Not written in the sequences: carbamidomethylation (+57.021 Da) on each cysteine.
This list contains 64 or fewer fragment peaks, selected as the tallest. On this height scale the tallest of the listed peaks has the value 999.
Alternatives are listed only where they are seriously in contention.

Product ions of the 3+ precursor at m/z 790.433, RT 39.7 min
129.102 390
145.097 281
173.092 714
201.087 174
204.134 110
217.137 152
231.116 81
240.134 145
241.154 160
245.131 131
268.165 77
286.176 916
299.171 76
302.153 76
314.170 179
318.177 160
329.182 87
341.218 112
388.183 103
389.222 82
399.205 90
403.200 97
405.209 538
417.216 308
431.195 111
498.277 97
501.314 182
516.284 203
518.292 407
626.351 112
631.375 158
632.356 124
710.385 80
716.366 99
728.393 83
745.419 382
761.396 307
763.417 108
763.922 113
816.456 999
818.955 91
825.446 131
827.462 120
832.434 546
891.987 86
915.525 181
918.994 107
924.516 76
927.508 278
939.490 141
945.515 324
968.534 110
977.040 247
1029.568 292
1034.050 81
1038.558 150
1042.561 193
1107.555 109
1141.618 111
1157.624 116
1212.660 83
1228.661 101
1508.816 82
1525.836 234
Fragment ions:
m/z 204.134: y(2) +GK
m/z 318.177: y(3) +N
m/z 405.209: y(4) +S
m/z 518.292: y(5) +L
m/z 631.375: y(6) +I
m/z 745.419: y(7) +N
m/z 816.456: y(8) +A
m/z 915.525: y(9) +V
m/z 1029.568: y(10) +N
m/z 1157.624: y(11) +Q
m/z 1228.661: y(12) +A
m/z 1525.836: y(15) +PSL
m/z 763.417: y(15)^2
m/z 827.462: y(16)^2 +K
m/z 891.987: y(17)^2 +E
m/z 927.508: y(18)^2 +A
m/z 977.040: y(19)^2 +V
m/z 1042.561: y(20)^2 +M
m/z 173.092: b(2) +TA
m/z 286.176: b(3) +L
m/z 417.216: b(4) +M
m/z 516.284: b(5) +V
m/z 716.366: b(7) +AE
m/z 1141.618: b(11)
m/z 1212.660: b(12) +A
m/z 129.102: y(1)-H2O
m/z 388.183: y(4)-NH3
m/z 728.393: y(7)-NH3
m/z 1508.816: y(15)-NH3
m/z 818.955: y(16)-NH3^2
m/z 918.994: y(18)-NH3^2
m/z 968.534: y(19)-NH3^2
m/z 1034.050: y(20)-NH3^2
m/z 268.165: b(3)-H2O
m/z 399.205: b(4)-H2O
m/z 498.277: b(5)-H2O
m/z 145.097: a(2)
m/z 389.222: a(4)
m/z 201.087: internal AE
m/z 217.137: internal LM-CO
m/z 231.116: internal MV
m/z 245.131: internal LM
m/z 299.171: internal ANI
m/z 302.153: internal MVA
m/z 329.182: internal AEK
m/z 341.218: internal NIL
m/z 431.195: internal MVAE
m/z 763.922: y(15)^2 M+1
Ranking:
- TALMVAEKPSLAQNVANILSNGK | almost certain, 99%
Calculated mass: 2368.2784 Da
Share of listed intensity explained: 78%
Cleavages seen: 18 of 22
Observed mass: 2368.277 Da

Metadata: Proteins were subjected to digestion with trypsin. Measurements were performed with Orbitrap Fusion as the instrument.